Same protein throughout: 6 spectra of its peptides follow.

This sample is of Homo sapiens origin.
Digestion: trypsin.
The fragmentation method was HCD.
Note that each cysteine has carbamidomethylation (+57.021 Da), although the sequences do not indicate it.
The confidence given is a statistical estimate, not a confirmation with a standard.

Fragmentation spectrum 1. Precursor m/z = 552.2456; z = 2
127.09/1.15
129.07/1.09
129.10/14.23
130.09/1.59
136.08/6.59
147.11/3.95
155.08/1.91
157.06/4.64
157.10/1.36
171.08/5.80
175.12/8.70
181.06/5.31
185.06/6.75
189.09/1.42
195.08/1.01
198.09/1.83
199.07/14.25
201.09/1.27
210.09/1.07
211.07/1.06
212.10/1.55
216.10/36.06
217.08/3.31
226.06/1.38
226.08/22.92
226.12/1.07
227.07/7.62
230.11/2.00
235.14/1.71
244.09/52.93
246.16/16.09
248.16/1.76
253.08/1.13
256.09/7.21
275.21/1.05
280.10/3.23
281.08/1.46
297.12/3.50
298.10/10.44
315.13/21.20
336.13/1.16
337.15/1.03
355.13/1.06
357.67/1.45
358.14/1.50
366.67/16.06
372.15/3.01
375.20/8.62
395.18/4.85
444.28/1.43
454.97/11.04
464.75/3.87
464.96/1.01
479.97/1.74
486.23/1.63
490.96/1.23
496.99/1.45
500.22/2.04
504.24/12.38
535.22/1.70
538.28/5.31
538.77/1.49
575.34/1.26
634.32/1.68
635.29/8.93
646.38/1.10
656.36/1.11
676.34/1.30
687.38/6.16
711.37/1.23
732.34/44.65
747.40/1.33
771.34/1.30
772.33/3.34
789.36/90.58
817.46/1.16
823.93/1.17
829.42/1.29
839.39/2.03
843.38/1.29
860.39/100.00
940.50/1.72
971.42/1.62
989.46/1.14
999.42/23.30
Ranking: {"NEAGPMEEAR": "near certain"}
Peaks accounted for: internal-GP-CO at 127.09, internal-AG at 129.07, internal-GP at 155.08, y1 at 175.12, internal-EA at 201.09, a2 at 216.10, b2-H2O at 226.08, internal-AGP at 226.12, b2-NH3 at 227.07, b2 at 244.09, y2 at 246.16, b3-H2O at 297.12, b3-NH3 at 298.10, b3 at 315.13, b4-NH3 at 355.13, y6-H2O 2+ at 357.67, internal-PME at 358.14, y6 2+ at 366.67, b4 at 372.15, y3 at 375.20, y7 2+ at 395.18, y4-H2O at 486.23, y4 at 504.24, y5 at 635.29, y6 at 732.34, y7-NH3 at 772.33, y7 at 789.36, y8 at 860.39

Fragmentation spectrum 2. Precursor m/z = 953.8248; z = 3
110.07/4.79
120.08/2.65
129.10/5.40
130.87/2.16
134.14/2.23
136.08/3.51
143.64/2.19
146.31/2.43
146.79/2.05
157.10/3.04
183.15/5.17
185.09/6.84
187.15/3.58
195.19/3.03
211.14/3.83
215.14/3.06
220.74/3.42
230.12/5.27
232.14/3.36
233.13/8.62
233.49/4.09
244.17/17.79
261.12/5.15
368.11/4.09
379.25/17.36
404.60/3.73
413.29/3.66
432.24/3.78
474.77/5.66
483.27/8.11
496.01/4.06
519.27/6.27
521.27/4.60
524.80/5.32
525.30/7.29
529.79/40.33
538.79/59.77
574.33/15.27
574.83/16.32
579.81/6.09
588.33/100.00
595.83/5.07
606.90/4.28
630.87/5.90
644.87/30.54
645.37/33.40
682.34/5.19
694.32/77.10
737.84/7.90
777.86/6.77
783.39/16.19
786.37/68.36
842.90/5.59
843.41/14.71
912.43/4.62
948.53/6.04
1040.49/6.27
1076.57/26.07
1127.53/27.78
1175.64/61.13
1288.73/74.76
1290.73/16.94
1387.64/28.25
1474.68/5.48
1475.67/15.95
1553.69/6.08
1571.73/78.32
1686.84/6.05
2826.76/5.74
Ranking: {"KLHPIEETQVIPSPYSQETYSSTPK": "near certain"}
Peaks accounted for: immonium H at 110.07, y1-H2O at 129.10, immonium Y at 136.08, internal-PS-CO at 157.10, internal-PI-CO at 183.15, internal-PS at 185.09, internal-PI at 211.14, internal-TQ at 230.12, internal-PY-CO at 233.13, y2 at 244.17, internal-PY at 261.12, b3 at 379.25, y4 at 432.24, b8 2+ at 474.77, y5 at 519.27, b9-H2O 2+ at 529.79, b9 2+ at 538.79, b10-NH3 2+ at 579.81, b10 2+ at 588.33, b11 2+ at 644.87, b11 2+ isotope at 645.37, y6 at 682.34, y12 2+ at 694.32, y13 2+ at 737.84, y14-NH3 2+ at 777.86, y7 at 783.39, y14 2+ at 786.37, y15 2+ at 842.90, y8 at 912.43, b8 at 948.53, y9 at 1040.49, b9 at 1076.57, y10 at 1127.53, b10 at 1175.64, b11 at 1288.73, y12 at 1387.64, y13 at 1474.68, y14-H2O at 1553.69, y14 at 1571.73

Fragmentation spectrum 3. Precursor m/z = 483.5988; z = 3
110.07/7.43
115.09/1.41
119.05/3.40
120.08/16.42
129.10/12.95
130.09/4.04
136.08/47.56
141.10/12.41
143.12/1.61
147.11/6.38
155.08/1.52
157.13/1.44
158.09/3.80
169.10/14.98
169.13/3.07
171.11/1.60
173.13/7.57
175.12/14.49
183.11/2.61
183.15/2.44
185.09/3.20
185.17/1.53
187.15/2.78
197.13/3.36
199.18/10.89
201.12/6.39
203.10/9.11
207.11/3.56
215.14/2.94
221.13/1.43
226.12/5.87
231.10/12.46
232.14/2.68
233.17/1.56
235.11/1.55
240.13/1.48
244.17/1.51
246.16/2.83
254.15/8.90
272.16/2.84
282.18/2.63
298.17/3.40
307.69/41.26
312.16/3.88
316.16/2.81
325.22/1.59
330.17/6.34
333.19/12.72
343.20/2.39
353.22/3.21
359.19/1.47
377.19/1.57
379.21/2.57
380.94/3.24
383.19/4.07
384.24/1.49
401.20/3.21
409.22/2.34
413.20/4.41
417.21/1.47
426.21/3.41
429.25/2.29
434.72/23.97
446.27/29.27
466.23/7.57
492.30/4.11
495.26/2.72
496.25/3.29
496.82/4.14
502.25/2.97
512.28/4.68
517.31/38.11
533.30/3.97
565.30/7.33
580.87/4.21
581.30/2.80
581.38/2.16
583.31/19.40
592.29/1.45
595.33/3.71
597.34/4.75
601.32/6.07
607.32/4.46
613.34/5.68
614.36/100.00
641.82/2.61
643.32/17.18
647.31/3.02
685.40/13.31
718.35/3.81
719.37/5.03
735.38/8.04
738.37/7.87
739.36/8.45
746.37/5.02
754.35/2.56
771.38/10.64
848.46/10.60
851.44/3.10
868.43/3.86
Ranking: {"TEVATVYAPALSAR": "near certain"}
Peaks accounted for: immonium Y at 136.08, internal-AP-CO at 141.10, internal-VA-CO at 143.12, y1-NH3 at 158.09, internal-AP at 169.10, internal-VA at 171.11, internal-TV-CO at 173.13, y1 at 175.12, internal-TV-H2O at 183.11, internal-TV at 201.12, a2 at 203.10, internal-YA-CO at 207.11, b2 at 231.10, internal-YA at 235.11, internal-APA at 240.13, y2 at 246.16, internal-PAL at 282.18, y6 2+ at 307.69, b3-H2O at 312.16, y3-NH3 at 316.16, b3 at 330.17, y3 at 333.19, y7 2+ at 343.20, internal-APAL at 353.22, b4-H2O at 383.19, b4 at 401.20, y4-NH3 at 429.25, y4 at 446.27, b5 at 502.25, y5 at 517.31, b6-H2O at 583.31, y6-NH3 at 597.34, b6 at 601.32, y6 at 614.36, y7 at 685.40, b7-H2O at 746.37, y8 at 848.46

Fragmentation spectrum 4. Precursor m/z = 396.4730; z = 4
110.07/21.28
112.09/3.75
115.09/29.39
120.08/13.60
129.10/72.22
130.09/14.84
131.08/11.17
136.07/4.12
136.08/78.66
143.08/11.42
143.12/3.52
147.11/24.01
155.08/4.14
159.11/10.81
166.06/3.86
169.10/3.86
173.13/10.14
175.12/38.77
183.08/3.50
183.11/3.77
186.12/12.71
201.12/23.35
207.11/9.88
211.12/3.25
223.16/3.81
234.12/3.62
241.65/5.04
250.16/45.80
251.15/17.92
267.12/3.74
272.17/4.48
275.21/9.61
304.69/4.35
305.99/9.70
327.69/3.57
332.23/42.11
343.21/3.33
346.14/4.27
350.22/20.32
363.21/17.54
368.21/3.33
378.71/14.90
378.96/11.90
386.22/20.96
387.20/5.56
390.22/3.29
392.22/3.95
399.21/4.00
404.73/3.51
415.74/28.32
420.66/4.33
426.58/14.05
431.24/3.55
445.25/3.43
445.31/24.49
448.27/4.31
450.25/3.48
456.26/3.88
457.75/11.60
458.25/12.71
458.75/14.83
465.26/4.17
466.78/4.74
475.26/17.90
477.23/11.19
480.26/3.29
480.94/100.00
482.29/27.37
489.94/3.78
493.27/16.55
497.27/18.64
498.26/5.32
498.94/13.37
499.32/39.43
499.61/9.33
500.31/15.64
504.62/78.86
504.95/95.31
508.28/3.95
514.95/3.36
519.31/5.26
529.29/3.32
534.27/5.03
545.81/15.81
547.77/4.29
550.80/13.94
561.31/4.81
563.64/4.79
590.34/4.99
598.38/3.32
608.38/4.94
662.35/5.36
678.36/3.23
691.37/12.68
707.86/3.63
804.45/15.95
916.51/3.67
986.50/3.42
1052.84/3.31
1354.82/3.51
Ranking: {"AAYRKYMTVPARR": "near certain"}
Peaks accounted for: immonium R-NH3 at 112.09, a2 at 115.09, immonium Y at 136.08, b2 at 143.08, y1 at 175.12, y4-NH3 2+ at 241.65, y4 2+ at 250.16, y6 2+ at 350.22, b6-H2O 2+ at 368.21, y12 4+ at 378.71, y12 4+ isotope at 378.96, y7 2+ at 415.74, y10 3+ at 426.58, internal-YRK at 448.27, y11 3+ at 480.94, y4-NH3 at 482.29, y8 2+ at 497.27, y4 at 499.32, y12 3+ at 504.62, y12 3+ isotope at 504.95, internal-AYRK at 519.31, b9-NH3 2+ at 534.27, y9 2+ at 561.31, y5 at 598.38

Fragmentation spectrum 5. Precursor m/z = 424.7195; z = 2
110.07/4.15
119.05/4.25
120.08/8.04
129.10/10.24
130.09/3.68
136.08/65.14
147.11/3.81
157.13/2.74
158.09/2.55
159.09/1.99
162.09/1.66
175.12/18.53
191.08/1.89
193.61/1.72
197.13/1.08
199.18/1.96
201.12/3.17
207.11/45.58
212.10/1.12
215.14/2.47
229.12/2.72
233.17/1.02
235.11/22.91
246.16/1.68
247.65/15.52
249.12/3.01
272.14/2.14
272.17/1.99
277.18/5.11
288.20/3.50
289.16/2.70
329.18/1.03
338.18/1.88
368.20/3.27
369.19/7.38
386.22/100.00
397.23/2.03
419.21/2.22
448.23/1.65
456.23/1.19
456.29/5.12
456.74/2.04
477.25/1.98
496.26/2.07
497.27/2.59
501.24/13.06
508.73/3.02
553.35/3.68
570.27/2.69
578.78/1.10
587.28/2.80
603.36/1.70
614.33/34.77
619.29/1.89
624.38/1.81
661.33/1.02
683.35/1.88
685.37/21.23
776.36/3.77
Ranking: {"YALDPNR": "near certain"}
Peaks accounted for: immonium Y at 136.08, y1-NH3 at 158.09, y1 at 175.12, internal-LD-CO at 201.12, a2 at 207.11, internal-PN at 212.10, internal-LD at 229.12, b2 at 235.11, y2-NH3 at 272.14, y2 at 289.16, y3-H2O at 368.20, y3-NH3 at 369.19, y3 at 386.22, y4 at 501.24, y5 at 614.33, y6 at 685.37

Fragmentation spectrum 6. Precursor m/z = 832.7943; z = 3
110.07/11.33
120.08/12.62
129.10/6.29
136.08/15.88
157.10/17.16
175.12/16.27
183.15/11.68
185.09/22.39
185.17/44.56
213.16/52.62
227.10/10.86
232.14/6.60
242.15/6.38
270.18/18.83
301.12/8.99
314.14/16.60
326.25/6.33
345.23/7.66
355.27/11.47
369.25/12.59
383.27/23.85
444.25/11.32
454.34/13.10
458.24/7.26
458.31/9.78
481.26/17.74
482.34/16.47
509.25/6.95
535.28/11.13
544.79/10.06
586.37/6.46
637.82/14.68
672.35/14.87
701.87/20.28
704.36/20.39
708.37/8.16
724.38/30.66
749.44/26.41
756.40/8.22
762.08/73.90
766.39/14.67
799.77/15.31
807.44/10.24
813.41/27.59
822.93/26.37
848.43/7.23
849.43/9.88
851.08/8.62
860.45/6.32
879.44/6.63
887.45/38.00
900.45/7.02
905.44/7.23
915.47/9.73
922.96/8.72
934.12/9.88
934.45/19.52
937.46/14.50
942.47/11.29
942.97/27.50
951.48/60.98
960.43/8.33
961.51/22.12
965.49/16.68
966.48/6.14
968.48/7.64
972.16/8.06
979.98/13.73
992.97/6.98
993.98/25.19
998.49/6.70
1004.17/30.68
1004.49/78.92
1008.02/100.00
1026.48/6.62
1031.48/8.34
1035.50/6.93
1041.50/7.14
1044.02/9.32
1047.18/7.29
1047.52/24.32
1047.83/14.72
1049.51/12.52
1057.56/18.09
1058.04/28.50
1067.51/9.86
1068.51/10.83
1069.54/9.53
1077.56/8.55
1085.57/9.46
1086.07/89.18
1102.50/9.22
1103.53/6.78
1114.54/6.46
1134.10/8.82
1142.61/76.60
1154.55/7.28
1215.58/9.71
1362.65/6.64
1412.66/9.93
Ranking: {"VLLGVIQELEKGEAHREGLSYR": "near certain"}
Peaks accounted for: immonium H at 110.07, internal-GV-CO at 129.10, immonium Y at 136.08, internal-GV at 157.10, y1 at 175.12, a2 at 185.17, b2 at 213.16, internal-IQ at 242.15, internal-LGV at 270.18, b3 at 326.25, a4 at 355.27, b4 at 383.27, a5 at 454.34, b5 at 482.34, y9 2+ at 544.79, y11 2+ at 637.82, y12 2+ at 701.87, y19 3+ at 724.38, y20 3+ at 762.08, y13 2+ at 766.39, y21 3+ at 799.77, y14 2+ at 822.93, y15 2+ at 887.45, y16-H2O 2+ at 942.47, y16-NH3 2+ at 942.97, y16 2+ at 951.48, y17 2+ at 1008.02, y18 2+ at 1057.56, y19-NH3 2+ at 1077.56, y19 2+ at 1086.07, y20-NH3 2+ at 1134.10, y20 2+ at 1142.61

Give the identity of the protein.
Inhibitory synaptic factor 2A (INSYN2A, Q6ZSG2).

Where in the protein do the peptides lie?
YALDPNR (30-36), AAYRKYMTVPARR (82-94), NEAGPMEEAR (151-160), TEVATVYAPALSAR (251-264), VLLGVIQELEKGEAHREGLSYR (378-399), KLHPIEETQVIPSPYSQETYSSTPK (437-461).

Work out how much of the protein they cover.
Coverage 19% (91/479 residues).